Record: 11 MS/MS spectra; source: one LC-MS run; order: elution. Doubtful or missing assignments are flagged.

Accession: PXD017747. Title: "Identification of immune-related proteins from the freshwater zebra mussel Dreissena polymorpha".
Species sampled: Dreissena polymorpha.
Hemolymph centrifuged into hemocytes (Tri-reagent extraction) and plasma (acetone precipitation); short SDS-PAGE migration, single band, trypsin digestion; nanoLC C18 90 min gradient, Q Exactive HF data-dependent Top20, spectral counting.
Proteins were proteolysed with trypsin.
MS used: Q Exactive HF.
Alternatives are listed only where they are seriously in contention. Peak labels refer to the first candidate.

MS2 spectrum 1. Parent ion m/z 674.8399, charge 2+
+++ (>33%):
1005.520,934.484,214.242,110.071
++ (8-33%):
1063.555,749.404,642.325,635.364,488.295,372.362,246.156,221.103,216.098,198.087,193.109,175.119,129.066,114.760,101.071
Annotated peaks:
175.119 → y1
246.156 → y2
488.295 → y4
635.364 → y5
749.404 → y6
934.484 → y8
1005.520 → y9
129.066 → b2
216.098 → b3
198.087 → b3-H2O
101.071 → a2
Shortlist:
#1 GASQAGQNFGK[+57.0215]AR (confidence 0.75)

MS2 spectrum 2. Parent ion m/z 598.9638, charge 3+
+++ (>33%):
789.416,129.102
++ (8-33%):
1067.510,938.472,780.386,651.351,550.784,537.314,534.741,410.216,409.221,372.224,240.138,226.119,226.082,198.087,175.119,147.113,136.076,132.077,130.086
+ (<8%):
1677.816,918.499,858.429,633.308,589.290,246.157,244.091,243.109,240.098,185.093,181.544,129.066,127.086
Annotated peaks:
175.119 → y1
246.157 → y2
409.221 → y3
537.314 → y4
651.351 → y5
780.386 → y6
938.472 → y8
1067.510 → y9
243.109 → b2
589.290 → y10-H2O^2
226.082 → b2-NH3
136.076 → imm(Y)
Shortlist:
#1 NQQDIKESAENKYAR selected as M+1 (confidence 0.98)
Mods: none
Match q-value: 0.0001
From protein: CYTH domain-containing protein (DPMN_175739, A0A9D4E7V0)
Order not shown by the fragments: N1-Q2, Q3-K6, S8-A9

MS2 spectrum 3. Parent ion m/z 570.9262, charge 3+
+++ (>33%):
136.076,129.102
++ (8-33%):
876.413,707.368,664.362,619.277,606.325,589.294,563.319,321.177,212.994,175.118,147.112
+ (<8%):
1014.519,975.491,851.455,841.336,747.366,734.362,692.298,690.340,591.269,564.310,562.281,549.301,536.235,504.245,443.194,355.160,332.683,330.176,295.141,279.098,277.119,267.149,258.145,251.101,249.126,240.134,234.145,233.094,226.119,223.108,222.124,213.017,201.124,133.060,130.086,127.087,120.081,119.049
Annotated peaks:
147.112 → y1
234.145 → y2
321.177 → y3
549.301 → y5
606.325 → y6
707.368 → y7
279.098 → b2
536.235 → b4
841.336 → b7
129.102 → y1-H2O
130.086 → y1-NH3
589.294 → y6-NH3
690.340 → y7-NH3
251.101 → a2
240.134 → KE-H2O internal
258.145 → KE internal
136.076 → imm(Y)
Shortlist:
#1 YDKEMSSYTGGK[+43.0058]SSK (confidence 0.90)
Mods: carbamylation on K12
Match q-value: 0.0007
Order not shown by the fragments: Y1-D2, K3-E4, M5-S7, G11-K12

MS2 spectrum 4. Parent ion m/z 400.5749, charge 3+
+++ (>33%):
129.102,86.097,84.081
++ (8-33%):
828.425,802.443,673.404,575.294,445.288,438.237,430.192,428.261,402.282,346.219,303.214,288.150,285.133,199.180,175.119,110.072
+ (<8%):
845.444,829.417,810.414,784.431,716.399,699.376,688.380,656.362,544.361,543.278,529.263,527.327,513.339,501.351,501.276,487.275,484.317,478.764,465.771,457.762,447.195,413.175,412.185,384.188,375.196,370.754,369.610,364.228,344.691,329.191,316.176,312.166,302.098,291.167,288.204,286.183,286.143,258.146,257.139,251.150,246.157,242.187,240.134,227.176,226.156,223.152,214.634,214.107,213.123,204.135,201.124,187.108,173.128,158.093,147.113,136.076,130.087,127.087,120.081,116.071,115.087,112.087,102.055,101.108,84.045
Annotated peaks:
175.119 → y1
346.219 → y2
445.288 → y3
544.361 → y4
716.399 → y6
845.444 → y7
487.275 → y8^2
227.176 → b2
484.317 → b4
656.362 → b6
158.093 → y1-NH3
329.191 → y2-NH3
428.261 → y3-NH3
214.634 → y3-NH3^2
527.327 → y4-NH3
699.376 → y6-NH3
828.425 → y7-NH3
478.764 → y8-NH3^2
199.180 → a2
240.134 → KE-H2O internal
242.187 → IK internal
258.146 → KE internal
302.098 → EGD internal
430.192 → KEGD internal
84.045 → imm(E-H2O)
84.081 → imm(K-NH3)
86.097 → imm(L/I)
101.108 → imm(K)
102.055 → imm(E)
112.087 → imm(R-NH3)
Shortlist:
#1 LIKEGDVVK[+43.0058]R (confidence 0.85)
Mods: carbamylation on K9
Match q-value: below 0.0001
From protein: ATPase F1/V1/A1 complex alpha/beta subunit N-terminal domain-containing protein (DPMN_112924, A0A9D4KHA9)
Order not shown by the fragments: G5-D6

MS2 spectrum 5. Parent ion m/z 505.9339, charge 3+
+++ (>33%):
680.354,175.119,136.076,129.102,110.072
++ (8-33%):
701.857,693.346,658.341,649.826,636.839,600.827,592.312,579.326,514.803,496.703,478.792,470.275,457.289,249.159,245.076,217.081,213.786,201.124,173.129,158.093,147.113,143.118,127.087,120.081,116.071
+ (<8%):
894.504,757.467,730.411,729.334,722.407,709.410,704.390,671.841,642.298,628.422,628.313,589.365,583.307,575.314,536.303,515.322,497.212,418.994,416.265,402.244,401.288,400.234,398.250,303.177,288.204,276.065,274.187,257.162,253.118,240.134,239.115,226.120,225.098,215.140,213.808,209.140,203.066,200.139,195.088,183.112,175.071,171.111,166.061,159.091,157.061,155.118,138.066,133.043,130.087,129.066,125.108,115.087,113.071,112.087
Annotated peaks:
175.119 → y1
274.187 → y2
478.792 → y8^2
536.303 → y9^2
600.827 → y10^2
658.341 → y11^2
701.857 → y12^2
201.124 → b2
158.093 → y1-NH3
257.162 → y2-NH3
470.275 → y8-NH3^2
592.312 → y10-NH3^2
649.826 → y11-NH3^2
693.346 → y12-NH3^2
183.112 → b2-H2O
173.129 → a2
398.250 → AGRL internal
112.087 → imm(R-NH3)
Shortlist:
#1 LSDEDAGRLNK[+43.0058]VR (confidence 0.45)
#2 [+43.0058]-LSDEDAGRLNKVR (confidence 0.30)

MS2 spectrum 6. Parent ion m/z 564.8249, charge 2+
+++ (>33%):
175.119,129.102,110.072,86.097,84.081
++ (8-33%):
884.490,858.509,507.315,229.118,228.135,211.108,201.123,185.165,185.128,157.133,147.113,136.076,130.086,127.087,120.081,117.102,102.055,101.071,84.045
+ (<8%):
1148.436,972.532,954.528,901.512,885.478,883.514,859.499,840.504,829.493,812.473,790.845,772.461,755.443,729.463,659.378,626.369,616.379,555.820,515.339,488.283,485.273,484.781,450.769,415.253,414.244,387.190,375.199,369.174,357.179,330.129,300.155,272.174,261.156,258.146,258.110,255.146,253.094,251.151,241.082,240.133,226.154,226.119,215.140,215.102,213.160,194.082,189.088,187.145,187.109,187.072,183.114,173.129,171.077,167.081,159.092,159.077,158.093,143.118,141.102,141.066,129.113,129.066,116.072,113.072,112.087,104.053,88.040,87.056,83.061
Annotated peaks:
175.119 → y1
375.199 → y3
488.283 → y4
659.378 → y5
772.461 → y6
901.512 → y7
228.135 → b2
357.179 → b3
954.528 → b8
158.093 → y1-NH3
755.443 → y6-NH3
883.514 → y7-H2O
884.490 → y7-NH3
211.108 → b2-NH3
555.820 → precursor-H2O^2
485.273 → K[+43.0058]IAE internal
84.045 → imm(E-H2O)
86.097 → imm(L/I)
101.071 → imm(Q)
102.055 → imm(E)
112.087 → imm(R-NH3)
129.113 → imm(R)
Shortlist:
#1 VQEIK[+43.0058]IAER (confidence 0.50)

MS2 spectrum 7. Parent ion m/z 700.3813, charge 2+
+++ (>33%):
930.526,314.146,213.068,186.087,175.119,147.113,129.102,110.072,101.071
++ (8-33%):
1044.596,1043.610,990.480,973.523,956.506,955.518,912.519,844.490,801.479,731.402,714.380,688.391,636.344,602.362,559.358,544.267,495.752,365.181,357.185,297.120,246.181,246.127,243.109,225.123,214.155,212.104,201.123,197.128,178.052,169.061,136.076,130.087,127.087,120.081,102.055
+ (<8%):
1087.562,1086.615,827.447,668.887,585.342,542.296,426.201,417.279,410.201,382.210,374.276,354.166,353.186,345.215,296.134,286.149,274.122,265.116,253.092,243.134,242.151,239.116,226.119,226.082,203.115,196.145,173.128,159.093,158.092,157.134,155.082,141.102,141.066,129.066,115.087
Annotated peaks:
147.113 → y1
246.181 → y2
417.279 → y3
602.362 → y5
731.402 → y6
844.490 → y7
973.523 → y8
1086.615 → y9
186.087 → b2
314.146 → b3
129.102 → y1-H2O
130.087 → y1-NH3
714.380 → y6-NH3
955.518 → y8-H2O
956.506 → y8-NH3
169.061 → b2-NH3
296.134 → b3-H2O
297.120 → b3-NH3
410.201 → b4-NH3
158.092 → a2
286.149 → a3
357.185 → GQK[+43.0058] internal
101.071 → imm(Q)
102.055 → imm(E)
Shortlist:
#1 ANQIEIEGQK[+43.0058]VK (confidence 0.85)
Mods: carbamylation on K10
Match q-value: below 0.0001
From protein: Uncharacterized protein (DPMN_034226, A0A9D4M8K8)
Order not shown by the fragments: A1-N2, G8-Q9

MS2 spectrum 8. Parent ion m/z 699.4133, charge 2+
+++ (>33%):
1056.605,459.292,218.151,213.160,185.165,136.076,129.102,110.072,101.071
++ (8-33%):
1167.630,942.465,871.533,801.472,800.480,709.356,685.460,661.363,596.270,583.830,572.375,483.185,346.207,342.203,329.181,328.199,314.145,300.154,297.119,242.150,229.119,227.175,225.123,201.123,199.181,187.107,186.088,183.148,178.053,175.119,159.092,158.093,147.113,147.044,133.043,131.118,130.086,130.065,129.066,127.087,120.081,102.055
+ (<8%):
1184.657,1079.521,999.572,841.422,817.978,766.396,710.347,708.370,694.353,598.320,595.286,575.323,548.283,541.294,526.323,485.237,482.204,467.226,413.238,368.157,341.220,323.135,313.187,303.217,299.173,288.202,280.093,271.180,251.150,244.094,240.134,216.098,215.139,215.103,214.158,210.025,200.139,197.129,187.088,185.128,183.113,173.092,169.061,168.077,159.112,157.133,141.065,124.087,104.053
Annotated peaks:
147.113 → y1
218.151 → y2
346.207 → y3
459.292 → y4
572.375 → y5
685.460 → y6
800.480 → y7
871.533 → y8
999.572 → y9
1056.605 → y10
1184.657 → y11
213.160 → b2
341.220 → b3
129.102 → y1-H2O
130.086 → y1-NH3
200.139 → y2-H2O
201.123 → y2-NH3
328.199 → y3-H2O
329.181 → y3-NH3
1167.630 → y11-NH3
583.830 → y11-H2O^2
694.353 → b7-H2O
185.165 → a2
299.173 → LQG internal
300.154 → ADL internal
313.187 → LQA internal
314.145 → QGQ internal
342.203 → DLL internal
413.238 → ADLL internal
101.071 → imm(Q)
Shortlist:
#1 VLQGQADLLLQAK selected as M+1 (confidence 0.99)
Mods: none
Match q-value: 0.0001
From protein: Uncharacterized protein (DPMN_018341, A0A9D4NIJ4)
Order not shown by the fragments: V1-L2

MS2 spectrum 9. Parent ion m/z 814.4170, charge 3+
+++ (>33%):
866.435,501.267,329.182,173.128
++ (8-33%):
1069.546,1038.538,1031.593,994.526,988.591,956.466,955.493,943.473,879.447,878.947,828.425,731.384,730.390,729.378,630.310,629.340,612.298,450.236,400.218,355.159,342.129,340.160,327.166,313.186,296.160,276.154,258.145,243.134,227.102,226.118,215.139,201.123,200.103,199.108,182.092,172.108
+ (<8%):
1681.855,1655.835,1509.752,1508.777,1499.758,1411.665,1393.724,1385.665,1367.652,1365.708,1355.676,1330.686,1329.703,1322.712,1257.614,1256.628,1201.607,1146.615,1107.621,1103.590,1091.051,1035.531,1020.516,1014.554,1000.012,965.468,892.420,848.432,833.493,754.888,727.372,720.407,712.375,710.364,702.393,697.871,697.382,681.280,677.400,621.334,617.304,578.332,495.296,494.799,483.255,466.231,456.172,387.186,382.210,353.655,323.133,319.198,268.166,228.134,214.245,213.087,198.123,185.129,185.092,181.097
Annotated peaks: no ion series assigned
Shortlist: no confident match

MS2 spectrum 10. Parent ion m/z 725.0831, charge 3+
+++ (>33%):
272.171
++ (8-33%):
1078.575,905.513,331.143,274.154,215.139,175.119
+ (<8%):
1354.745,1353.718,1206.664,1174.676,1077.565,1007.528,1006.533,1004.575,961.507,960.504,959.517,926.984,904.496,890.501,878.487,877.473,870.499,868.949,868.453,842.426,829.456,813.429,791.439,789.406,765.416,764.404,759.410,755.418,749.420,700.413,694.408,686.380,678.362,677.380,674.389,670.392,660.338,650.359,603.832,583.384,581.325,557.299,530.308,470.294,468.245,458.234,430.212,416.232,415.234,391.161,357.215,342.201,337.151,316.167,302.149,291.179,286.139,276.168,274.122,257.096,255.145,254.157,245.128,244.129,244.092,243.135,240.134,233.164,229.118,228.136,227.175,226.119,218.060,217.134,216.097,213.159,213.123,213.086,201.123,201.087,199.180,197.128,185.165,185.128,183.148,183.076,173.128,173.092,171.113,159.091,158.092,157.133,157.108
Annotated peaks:
175.119 → y1
272.171 → y2
458.234 → y4
557.299 → y5
670.392 → y6
870.499 → y8
243.135 → b2
530.308 → b9^2
157.108 → y1-H2O
158.092 → y1-NH3
255.145 → y2-NH3
468.245 → b4-H2O
581.325 → b5-H2O
694.408 → b6-H2O
686.380 → b12-H2O^2
215.139 → a2
286.139 → VAD internal
342.201 → DLL internal
357.215 → IKD internal
470.294 → IKDL internal
Shortlist:
#1 EIKDLLLAYDKSLLVADPR selected as M+1 (confidence 0.90)
Mods: none
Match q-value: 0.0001
From protein: Small ribosomal subunit protein uS9 (DPMN_006283, A0A9D4MRP1)
Order not shown by the fragments: E1-I2, K3-Y9, D10-K11, S12-L13, A16-D17

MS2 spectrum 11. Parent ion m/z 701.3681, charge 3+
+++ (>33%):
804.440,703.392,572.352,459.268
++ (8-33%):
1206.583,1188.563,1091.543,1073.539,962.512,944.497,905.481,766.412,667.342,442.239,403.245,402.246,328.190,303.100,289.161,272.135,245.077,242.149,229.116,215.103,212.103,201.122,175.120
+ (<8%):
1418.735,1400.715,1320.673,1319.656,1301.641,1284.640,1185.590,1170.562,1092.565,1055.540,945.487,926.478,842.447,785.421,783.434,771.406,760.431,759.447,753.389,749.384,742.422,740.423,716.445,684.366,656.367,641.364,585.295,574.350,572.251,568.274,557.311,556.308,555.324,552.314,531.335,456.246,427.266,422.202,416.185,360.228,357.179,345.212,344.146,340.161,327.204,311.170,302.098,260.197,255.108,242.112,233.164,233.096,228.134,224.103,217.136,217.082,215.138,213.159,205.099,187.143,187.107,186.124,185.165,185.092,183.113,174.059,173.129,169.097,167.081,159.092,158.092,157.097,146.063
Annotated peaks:
175.120 → y1
289.161 → y2
402.246 → y3
459.268 → y4
572.352 → y5
703.392 → y6
804.440 → y7
905.481 → y8
962.512 → y9
1091.543 → y10
1206.583 → y11
1319.656 → y12
1418.735 → y13
944.497 → y17^2
215.103 → b2
328.190 → b3
456.246 → b4
684.366 → b6
783.434 → b7
158.092 → y1-NH3
272.135 → y2-NH3
442.239 → y4-NH3
555.324 → y5-NH3
945.487 → y9-NH3
1073.539 → y10-H2O
1188.563 → y11-H2O
1301.641 → y12-H2O
1400.715 → y13-H2O
667.342 → b6-NH3
766.412 → b7-NH3
187.107 → a2
185.165 → VL-CO internal
201.122 → DL-CO internal
205.099 → TM-CO internal
213.159 → VL internal
217.082 → DE-CO internal
228.134 → IN internal
229.116 → DL internal
233.096 → TM internal
242.149 → LQ internal
245.077 → DE internal
302.098 → DEG internal
357.179 → DLQ internal
Shortlist:
#1 VDLQGK[+43.0058]VLDEGTTMLGINR (confidence 0.90)
Mods: carbamylation on K6
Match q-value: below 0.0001
From protein: Class II aldolase/adducin N-terminal domain-containing protein (DPMN_165753, A0A9D4ITJ5)
Order not shown by the fragments: V1-D2, G5-K6